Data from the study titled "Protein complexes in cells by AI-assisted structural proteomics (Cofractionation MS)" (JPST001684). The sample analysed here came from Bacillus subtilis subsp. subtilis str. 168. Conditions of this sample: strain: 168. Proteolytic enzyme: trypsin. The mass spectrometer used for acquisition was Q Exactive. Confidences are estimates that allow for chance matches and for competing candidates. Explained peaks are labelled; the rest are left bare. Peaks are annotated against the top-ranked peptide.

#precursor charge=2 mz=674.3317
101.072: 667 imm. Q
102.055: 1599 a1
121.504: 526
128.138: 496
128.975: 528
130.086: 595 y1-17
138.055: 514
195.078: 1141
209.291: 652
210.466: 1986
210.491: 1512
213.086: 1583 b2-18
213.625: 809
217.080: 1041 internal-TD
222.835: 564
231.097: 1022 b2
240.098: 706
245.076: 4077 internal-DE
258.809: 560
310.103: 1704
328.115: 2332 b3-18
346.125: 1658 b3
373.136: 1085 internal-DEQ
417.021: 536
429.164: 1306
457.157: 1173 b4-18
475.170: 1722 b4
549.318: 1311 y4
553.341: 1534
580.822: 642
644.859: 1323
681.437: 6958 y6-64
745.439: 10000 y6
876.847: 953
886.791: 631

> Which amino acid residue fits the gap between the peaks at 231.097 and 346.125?
They sit 115.028 apart, and that matches aspartate (D) (residue mass 115.027).

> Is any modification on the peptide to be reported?
Yes. Modification(s): oxidation on M9.

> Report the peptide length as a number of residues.
The peptide has 11 residues.

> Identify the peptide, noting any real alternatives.
ETDEQPVVM(ox)RK
How sure: 99%